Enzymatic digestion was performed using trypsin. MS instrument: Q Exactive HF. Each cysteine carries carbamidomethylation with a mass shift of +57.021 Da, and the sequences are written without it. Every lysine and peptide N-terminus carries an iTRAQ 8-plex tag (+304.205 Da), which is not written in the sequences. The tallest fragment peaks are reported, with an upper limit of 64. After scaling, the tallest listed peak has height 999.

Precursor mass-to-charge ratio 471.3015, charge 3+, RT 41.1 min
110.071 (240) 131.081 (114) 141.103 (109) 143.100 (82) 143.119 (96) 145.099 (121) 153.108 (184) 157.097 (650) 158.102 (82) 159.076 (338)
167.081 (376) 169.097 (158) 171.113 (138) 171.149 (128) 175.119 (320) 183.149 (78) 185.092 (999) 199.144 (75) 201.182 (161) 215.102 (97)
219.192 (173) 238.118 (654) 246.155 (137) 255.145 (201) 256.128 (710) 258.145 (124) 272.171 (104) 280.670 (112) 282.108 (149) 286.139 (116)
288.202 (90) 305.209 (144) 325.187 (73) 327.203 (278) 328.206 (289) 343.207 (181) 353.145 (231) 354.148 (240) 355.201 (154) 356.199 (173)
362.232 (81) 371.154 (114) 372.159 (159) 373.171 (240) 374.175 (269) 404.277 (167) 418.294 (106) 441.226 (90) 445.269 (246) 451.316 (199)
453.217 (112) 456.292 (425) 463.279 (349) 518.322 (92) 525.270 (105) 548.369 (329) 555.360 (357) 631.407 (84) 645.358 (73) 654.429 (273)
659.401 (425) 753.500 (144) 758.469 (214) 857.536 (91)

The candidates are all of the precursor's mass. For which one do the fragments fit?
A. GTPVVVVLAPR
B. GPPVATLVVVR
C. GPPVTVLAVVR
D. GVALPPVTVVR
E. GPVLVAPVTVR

It's A: GTPVVVVLAPR.

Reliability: confident
Annotation: {"y1": 175.119, "y2-17": 255.145, "y2": 272.171, "y3": 343.207, "b1": 362.232, "b2-18": 445.269, "y4": 456.292, "b2": 463.279, "y5": 555.360, "a4": 631.407, "y6": 654.429, "b4": 659.401, "y7": 753.500, "b5": 758.469, "b6": 857.536}